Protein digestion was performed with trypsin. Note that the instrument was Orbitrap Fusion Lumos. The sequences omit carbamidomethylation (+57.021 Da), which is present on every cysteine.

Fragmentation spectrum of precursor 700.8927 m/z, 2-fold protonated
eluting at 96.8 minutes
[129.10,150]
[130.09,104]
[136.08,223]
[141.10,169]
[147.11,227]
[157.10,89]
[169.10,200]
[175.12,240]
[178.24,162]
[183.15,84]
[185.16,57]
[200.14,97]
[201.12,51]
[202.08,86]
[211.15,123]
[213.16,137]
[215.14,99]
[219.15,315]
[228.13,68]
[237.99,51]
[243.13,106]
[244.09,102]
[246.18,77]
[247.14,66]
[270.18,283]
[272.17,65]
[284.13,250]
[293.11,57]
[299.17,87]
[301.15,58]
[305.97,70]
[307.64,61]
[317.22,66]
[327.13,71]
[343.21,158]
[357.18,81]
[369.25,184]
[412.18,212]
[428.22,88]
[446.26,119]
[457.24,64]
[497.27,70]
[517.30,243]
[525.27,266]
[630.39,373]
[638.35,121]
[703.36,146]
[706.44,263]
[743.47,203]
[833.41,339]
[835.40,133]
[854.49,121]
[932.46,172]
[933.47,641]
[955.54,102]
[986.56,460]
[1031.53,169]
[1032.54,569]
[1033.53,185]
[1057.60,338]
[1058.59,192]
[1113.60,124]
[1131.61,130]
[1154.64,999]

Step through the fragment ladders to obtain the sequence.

From precursor m/z 700.8927 and charge 2+, the neutral mass comes to 1399.771 Da.

y series, reading in from the C-terminus, initial value water plus a proton (19.018):
y1 147.11: +128.09 = K
y2 246.18: +99.07 = V
y3 317.22: +71.04 = A
y4 446.26: +129.04 = E
y5 517.30: +71.04 = A
y6 630.39: +113.09 = L/I
y7 743.47: +113.08 = L/I
y9 986.56: +243.09 = possibly D + Q, or E + N, or G + W (order not shown)
y10 1057.60: +71.04 = A
y11 1154.64: +97.04 = P
The last y ion falls 246.14 short of MH+, which corresponds to possibly F + V (order not shown)

Reading from the N-terminal end, the b series starts at a proton (1.007):
b2 247.14: +246.13 = possibly F + V (order not shown)
b(n) 955.54: +708.40 = an unresolved gap

Putting the steps together: {246.13}PA{243.09}LLAEAVK. This is not a full sequence. Each L may be isoleucine.

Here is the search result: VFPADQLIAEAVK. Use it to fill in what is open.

VF accounts for the 246.13 gap (calc. 246.137).
DQ accounts for the 243.09 gap (calc. 243.086).
Calculated mass 1399.771 Da; observed 1399.771 Da.

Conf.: secure, 99%
Matched peaks:
y1-NH3: 130.09
y1: 147.11
a2: 219.15
y2: 246.18
b2: 247.14
int(PAD): 284.13
y3: 317.22
int(DQL): 357.18
int(PADQ): 412.18
int(ADQL): 428.22
y4: 446.26
y5: 517.30
int(PADQL): 525.27
y6: 630.39
int(PADQLI): 638.35
y7: 743.47
y8-NH3: 854.49
b9: 955.54
y9: 986.56
y10: 1057.60
y11: 1154.64
Apparently also in the isolation window: GVLVVVMNNLADR [z=2] - b2 157.10, y1 175.12, b3 270.18, b4 369.25, y8 932.46, y9 1031.53